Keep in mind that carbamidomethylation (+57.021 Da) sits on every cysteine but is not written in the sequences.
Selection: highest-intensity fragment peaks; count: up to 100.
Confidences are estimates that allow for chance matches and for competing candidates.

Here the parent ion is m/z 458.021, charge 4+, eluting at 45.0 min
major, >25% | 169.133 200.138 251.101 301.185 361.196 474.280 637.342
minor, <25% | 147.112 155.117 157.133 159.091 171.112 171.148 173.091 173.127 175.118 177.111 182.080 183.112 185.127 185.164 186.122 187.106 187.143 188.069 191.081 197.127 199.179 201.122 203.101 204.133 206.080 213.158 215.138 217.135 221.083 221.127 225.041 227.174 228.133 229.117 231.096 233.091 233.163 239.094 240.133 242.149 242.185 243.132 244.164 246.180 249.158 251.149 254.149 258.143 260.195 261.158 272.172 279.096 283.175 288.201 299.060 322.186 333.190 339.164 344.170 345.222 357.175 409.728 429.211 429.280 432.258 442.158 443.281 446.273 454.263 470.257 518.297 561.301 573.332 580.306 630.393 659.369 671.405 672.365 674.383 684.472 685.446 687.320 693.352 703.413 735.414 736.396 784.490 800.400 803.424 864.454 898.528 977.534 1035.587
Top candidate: NIPVGTVIHNIELKPGK [0.99]
Elemental formula: C83H141N23O23
Bond coverage: 10 of 16
Measured neutral mass: 1828.055 Da
Fragment annotation:
147.112 y1
204.133 y2
301.185 y3
429.280 y4
671.405 y6
784.490 y7
898.528 y8
1035.587 y9
518.297 y9 2+
703.413 y13 2+
228.133 b2
186.122 y2-H2O
187.106 y2-NH3
283.175 y3-H2O
200.138 a2

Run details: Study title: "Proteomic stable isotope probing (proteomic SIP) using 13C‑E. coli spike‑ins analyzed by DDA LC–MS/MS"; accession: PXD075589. Sample details: organism: mouse gut microbiome with Escherichia coli spike-in; material: feces peptides spiked with E. coli peptides; treatment: 13C-labeled E. coli peptide spike-in; dose: 50 atom% 13C. Digestion protease: trypsin. Recorded with HCD fragmentation (instrument: Orbitrap Fusion).